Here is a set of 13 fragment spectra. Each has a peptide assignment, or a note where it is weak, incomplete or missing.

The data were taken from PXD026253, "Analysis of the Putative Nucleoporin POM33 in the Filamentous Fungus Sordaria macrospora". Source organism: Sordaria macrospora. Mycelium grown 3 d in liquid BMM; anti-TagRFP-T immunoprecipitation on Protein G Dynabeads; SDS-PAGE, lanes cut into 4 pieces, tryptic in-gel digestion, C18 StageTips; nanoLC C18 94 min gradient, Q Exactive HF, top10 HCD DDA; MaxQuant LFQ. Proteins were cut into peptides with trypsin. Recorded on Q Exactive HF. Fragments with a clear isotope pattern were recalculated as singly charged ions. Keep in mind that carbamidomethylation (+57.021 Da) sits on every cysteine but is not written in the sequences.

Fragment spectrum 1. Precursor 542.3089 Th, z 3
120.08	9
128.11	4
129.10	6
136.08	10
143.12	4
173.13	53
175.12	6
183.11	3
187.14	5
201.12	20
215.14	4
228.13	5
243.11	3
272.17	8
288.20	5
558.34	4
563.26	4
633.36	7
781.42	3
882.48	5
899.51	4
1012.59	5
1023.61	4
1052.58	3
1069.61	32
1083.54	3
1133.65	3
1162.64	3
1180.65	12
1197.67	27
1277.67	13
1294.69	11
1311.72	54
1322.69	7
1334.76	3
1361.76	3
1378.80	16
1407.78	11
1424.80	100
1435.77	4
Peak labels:
  173.13 a2
  175.12 y1
  183.11 b2-H2O
  187.14 internal LT-CO
  201.12 b2
  215.14 internal LT
  228.13 internal LN
  243.11 internal NQ
  272.17 y2
  882.48 y7-NH3
  899.51 y7
  1012.59 y8
  1052.58 y9-NH3
  1069.61 y9
  1180.65 y10-NH3
  1197.67 y10
  1294.69 y11-NH3
  1311.72 y11
  1407.78 y12-NH3
  1424.80 y12
Candidate peptides:
  TVLNQGLTT(fo)QLRPR - 65%
  TVLNQGLT(fo)TQLRPR - 25%
Protein's organism: Sordaria macrospora

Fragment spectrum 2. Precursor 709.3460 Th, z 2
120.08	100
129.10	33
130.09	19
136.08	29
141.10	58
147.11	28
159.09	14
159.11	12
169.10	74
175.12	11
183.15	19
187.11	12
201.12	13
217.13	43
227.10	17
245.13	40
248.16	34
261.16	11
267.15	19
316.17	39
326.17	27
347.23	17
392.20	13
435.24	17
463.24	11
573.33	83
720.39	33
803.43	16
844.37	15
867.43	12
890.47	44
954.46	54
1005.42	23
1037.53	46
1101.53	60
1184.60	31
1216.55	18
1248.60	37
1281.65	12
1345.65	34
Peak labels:
  120.08 immonium F
  129.10 y1-H2O
  130.09 y1-NH3
  141.10 a2
  147.11 y1
  169.10 b2
  201.12 internal VT
  217.13 internal PF-CO
  227.10 internal PE
  245.13 internal PF
  248.16 y2
  316.17 b3
  326.17 internal PEV
  347.23 y3
  392.20 internal PFF
  435.24 a4
  463.24 b4
  573.33 y5
  720.39 y6
  803.43 y7-CH4SO
  844.37 b7
  867.43 y7
  890.47 y8-CH4SO
  954.46 y8
  1037.53 y9-CH4SO
  1101.53 y9
  1184.60 y10-CH4SO
  1248.60 y10
  1281.65 y11-CH4SO
  1345.65 y11
Candidate peptides:
  APFFSM(ox)FPEVTK with an M+1 precursor - 99%
Calculated mass: 1415.6795 Da
Protein's organism: Sordaria macrospora
Residues the ladder does not order: P8-E9

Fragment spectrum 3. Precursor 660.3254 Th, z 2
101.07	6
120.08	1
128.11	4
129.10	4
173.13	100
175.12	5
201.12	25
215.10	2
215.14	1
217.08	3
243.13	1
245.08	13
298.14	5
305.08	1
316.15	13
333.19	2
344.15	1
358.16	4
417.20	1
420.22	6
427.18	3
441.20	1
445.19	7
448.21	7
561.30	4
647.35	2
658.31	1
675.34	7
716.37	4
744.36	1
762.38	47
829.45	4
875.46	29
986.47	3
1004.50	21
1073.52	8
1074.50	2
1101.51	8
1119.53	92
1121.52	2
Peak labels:
  173.13 a2
  175.12 y1
  201.12 b2
  215.10 internal VD
  215.14 internal EL-CO
  217.08 internal DE-CO
  243.13 internal EL
  245.08 internal DE
  298.14 b3-H2O
  316.15 b3
  333.19 y3
  358.16 internal DEL
  417.20 a4
  427.18 b4-H2O
  445.19 b4
  448.21 y4
  561.30 y5
  658.31 y6-NH3
  675.34 y6
  744.36 y7-H2O
  762.38 y7
  875.46 y8
  1004.50 y9
  1119.53 y10
Candidate peptides:
  TVDELSNLS(fo)ASR - 80%
  TVDELSNLSAS(fo)R - 10%
Protein's organism: Sordaria macrospora

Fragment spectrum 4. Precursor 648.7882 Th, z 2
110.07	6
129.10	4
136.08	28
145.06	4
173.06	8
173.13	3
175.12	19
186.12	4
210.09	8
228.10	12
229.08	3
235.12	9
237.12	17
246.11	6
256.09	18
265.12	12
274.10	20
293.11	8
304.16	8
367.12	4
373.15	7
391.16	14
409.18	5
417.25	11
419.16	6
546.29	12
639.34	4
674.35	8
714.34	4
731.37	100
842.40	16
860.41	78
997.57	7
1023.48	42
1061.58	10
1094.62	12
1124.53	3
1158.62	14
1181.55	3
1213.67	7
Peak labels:
  136.08 immonium Y
  145.06 a2
  173.06 b2
  175.12 y1
  237.12 internal TY-CO
  246.11 a3
  256.09 b3-H2O
  265.12 internal TY
  274.10 b3
  293.11 internal YE
  304.16 y2
  417.25 y3
  419.16 b4-H2O
  546.29 y4
  674.35 y5
  714.34 y6-NH3
  731.37 y6
  842.40 y7-H2O
  860.41 y7
  1023.48 y8
  1124.53 y9
  1181.55 y10
Candidate peptides:
  N(deam)GTYEGQELER - 99%
Calculated mass: 1295.5630 Da
Protein's organism: Sordaria macrospora
Residues the ladder does not order: none

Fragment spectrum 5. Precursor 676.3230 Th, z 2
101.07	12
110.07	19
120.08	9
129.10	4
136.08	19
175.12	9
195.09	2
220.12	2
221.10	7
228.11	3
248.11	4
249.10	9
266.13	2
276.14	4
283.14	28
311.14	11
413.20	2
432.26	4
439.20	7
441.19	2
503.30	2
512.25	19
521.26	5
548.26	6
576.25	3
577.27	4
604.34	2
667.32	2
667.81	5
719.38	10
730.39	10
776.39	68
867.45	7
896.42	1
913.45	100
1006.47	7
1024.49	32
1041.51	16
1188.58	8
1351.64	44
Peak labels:
  101.07 immonium Q
  110.07 immonium H
  120.08 immonium F
  136.08 immonium Y
  175.12 y1
  195.09 internal HG
  266.13 internal QH
  276.14 internal FQ
  283.14 a2
  311.14 b2
  413.20 internal FQH
  432.26 y4
  439.20 b3
  503.30 y5
  512.25 y10-H2O²⁺
  521.26 y10²⁺
  548.26 a4
  576.25 b4
  604.34 y6
  667.32 p-H2O²⁺
  667.81 p-NH3²⁺
  776.39 y8
  896.42 y9-NH3
  913.45 y9
  1024.49 y10-NH3
  1041.51 y10
  1188.58 y11
  1351.64 p
Candidate peptides:
  YFQHGS(fo)TASGLR - 85%
Calculated mass: 1350.6317 Da
Protein's organism: Sordaria macrospora
Residues the ladder does not order: G5-S6, S9-L11

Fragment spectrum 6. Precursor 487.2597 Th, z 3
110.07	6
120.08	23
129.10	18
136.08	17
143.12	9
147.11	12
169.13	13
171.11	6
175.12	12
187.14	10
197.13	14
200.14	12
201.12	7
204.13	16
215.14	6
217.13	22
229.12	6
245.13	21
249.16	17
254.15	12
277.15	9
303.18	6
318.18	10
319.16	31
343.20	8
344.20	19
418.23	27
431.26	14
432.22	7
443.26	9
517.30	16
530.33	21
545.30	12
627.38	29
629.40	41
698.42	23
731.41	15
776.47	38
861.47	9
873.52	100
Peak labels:
  129.10 y1-H2O
  147.11 y1
  204.13 y2
  254.15 b3-H2O
  319.16 y3
  343.20 b4
  418.23 y4
  517.30 y5
Candidate peptides:
  GTIAVEGSDLVVN(deam)GK - 90%
Calculated mass: 1458.7566 Da
Protein's organism: Sordaria macrospora
Residues the ladder does not order: G1-A4, V5-L10

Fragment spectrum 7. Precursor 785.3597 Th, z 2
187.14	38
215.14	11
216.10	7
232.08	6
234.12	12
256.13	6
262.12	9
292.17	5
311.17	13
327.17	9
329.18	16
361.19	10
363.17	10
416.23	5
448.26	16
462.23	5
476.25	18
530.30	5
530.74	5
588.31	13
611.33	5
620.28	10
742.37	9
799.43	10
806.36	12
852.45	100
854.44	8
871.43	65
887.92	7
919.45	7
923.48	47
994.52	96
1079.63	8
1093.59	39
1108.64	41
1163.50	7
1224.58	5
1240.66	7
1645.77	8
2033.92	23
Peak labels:
  416.23 y4
  620.28 y6
  742.37 y7-CH4SO
  806.36 y7
  919.45 y8
Candidate peptides:
  TTGENFLWGM(ox)PSGR with an M+1 precursor - 60%
  TTGEN(deam)FLWGM(ox)PSGR - 10%

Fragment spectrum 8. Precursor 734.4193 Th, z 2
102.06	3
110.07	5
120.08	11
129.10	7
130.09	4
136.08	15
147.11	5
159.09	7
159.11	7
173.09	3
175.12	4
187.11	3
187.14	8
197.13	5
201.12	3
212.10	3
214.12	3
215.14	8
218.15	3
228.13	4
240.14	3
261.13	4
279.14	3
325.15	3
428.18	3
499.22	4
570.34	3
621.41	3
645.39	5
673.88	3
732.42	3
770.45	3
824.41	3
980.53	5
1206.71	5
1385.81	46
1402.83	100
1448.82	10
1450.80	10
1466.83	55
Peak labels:
  102.06 immonium E
  129.10 y1-H2O
  130.09 y1-NH3
  147.11 y1
  201.12 y2-NH3
  214.12 a3
  218.15 y2
  428.18 b5
  499.22 b6
Candidate peptides:
  PGSGEAIQAVINIAK - 70%

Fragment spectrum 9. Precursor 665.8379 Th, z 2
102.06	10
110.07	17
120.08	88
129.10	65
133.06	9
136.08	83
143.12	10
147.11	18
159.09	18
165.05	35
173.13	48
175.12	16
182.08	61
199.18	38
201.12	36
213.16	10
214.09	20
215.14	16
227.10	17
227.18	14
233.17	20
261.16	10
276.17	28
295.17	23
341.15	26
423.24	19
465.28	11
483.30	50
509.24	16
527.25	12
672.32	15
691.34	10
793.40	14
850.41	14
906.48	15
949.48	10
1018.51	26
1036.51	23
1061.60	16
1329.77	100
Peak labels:
  102.06 immonium E
  120.08 immonium F
  136.08 immonium Y
  182.08 y1
  276.17 b2
  295.17 y2
  341.15 internal PEN
  423.24 b3
  527.25 internal PENSV
  850.41 b7
  949.48 b8
  1018.51 b9-H2O
  1036.51 b9
Candidate peptides:
  FKFPENSVSLY - 99%
Calculated mass: 1329.6605 Da
Protein's organism: Sordaria macrospora
Termini: one end was not made by the enzyme
Residues the ladder does not order: F1-K2, P4-S7

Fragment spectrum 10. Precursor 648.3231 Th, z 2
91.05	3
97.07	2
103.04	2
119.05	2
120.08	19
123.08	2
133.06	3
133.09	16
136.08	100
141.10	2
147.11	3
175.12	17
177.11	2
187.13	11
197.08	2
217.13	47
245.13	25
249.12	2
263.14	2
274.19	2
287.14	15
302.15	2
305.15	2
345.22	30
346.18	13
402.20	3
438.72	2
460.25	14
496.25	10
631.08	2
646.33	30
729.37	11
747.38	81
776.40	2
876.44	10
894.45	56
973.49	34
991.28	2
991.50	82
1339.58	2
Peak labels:
  120.08 immonium F
  136.08 immonium Y
  175.12 y1
  217.13 internal PF-CO
  245.13 internal PF
  249.12 internal FT
  274.19 y2
  287.14 b2-H2O
  305.15 b2
  345.22 y3
  346.18 internal PFT
  402.20 b3
  438.72 y7-H2O²⁺
  460.25 y4
  496.25 y8²⁺
  646.33 y5
  729.37 y6-H2O
  747.38 y6
  876.44 y7-H2O
  894.45 y7
  973.49 y8-H2O
  991.50 y8
Candidate peptides:
  (fo)-LYPFTWDAVR - 85%
Calculated mass: 1294.6346 Da
Protein's organism: Escherichia coli
Residues the ladder does not order: L1-Y2

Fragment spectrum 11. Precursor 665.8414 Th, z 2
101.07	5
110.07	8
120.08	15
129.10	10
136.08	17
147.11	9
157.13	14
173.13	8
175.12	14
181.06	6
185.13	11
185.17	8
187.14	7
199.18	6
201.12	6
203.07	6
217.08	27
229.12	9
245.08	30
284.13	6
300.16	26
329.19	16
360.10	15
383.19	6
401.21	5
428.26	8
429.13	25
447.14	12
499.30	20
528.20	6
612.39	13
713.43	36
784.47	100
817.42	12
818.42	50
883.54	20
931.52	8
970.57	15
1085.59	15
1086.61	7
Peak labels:
  157.13 internal LA-CO
  175.12 y1
  185.13 internal LA
  203.07 internal DS
  217.08 a2
  245.08 b2
  329.19 y3
  360.10 b3
  428.26 y4
  429.13 b4-H2O
  447.14 b4
  499.30 y5
  528.20 b5-H2O
  612.39 y6
  713.43 y7
  784.47 y8
  883.54 y9
  970.57 y10
  1085.59 y11
Candidate peptides:
  DEDSVATLAVGPR with an M+1 precursor - 99%
Calculated mass: 1328.6572 Da
Protein's organism: Sordaria macrospora
Residues the ladder does not order: D1-E2, G11-P12

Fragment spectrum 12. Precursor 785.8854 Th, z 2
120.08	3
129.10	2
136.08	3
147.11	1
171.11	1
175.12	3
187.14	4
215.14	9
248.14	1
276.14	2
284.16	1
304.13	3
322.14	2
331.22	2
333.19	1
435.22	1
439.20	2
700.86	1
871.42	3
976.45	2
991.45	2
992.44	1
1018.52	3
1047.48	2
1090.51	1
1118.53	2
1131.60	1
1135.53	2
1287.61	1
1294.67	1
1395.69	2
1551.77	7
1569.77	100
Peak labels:
  120.08 immonium F
  175.12 y1
  304.13 b3-H2O
  322.14 b3
  331.22 y2
  435.22 b4
  976.45 y7-NH3
  1047.48 y8-NH3
  1118.53 y9-NH3
  1135.53 y9
  1395.69 y11
  1569.77 p
Candidate peptides:
  SSFLAAFQEEERR with an M+1 precursor - 90%
Calculated mass: 1568.7583 Da
Protein's organism: Sordaria macrospora
Residues the ladder does not order: A5-E11

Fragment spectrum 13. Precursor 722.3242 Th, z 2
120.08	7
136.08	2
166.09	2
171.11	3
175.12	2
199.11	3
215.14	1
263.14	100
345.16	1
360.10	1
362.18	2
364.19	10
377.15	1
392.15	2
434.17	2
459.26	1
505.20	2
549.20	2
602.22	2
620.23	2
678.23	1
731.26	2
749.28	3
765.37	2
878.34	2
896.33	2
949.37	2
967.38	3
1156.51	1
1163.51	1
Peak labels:
  120.08 immonium F
  166.09 y1
  171.11 internal TP-CO
  199.11 internal TP
  215.14 internal LT
  263.14 y2
  360.10 internal DDE
  364.19 y3
  377.15 internal GGFD
  392.15 internal DEF
  459.26 y4-H2O
  505.20 b6
  602.22 b7-H2O
  620.23 b7
  731.26 b8-H2O
  749.28 b8
  878.34 b9-H2O
  896.33 b9
  949.37 b10-H2O
  967.38 b10
  1163.51 b12-H2O
Candidate peptides:
  AGGGFDDEFALTPF - 99%
Calculated mass: 1442.6354 Da
Protein's organism: Sordaria macrospora
Termini: one end was not made by the enzyme
Residues the ladder does not order: A1-D6